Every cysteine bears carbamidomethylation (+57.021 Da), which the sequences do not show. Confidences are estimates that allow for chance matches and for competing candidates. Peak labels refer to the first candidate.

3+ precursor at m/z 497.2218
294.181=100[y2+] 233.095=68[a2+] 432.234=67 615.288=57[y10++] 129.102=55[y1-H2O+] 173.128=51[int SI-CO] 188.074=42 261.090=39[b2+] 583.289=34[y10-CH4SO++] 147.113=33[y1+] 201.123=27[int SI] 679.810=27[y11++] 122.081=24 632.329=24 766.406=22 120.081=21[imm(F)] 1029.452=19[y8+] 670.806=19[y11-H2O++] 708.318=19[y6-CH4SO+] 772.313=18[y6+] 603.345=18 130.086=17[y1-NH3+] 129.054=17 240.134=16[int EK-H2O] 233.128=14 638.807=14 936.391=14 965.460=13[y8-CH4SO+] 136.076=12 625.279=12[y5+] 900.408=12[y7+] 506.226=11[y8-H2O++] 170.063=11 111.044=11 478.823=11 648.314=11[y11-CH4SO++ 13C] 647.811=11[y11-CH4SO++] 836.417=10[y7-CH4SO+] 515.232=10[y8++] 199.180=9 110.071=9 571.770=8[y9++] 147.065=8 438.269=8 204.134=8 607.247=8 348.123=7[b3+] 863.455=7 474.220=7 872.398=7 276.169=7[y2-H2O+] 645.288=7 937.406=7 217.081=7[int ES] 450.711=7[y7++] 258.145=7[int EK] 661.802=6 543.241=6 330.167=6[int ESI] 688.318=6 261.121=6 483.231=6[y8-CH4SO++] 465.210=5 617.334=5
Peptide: MESIEKM[+15.9949]ESDFK, probability 99%
Mods: oxidation on M7
Elemental formula: C62H100N14O24S2
Calculated monoisotopic mass: 1488.6476 Da
Error: -2.7 ppm
Protein match: Gamma-tubulin complex component 5 (TUBGCP5, Q96RT8)

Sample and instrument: This one is from Homo sapiens. Digestion enzyme: trypsin. Fragmentation used: HCD.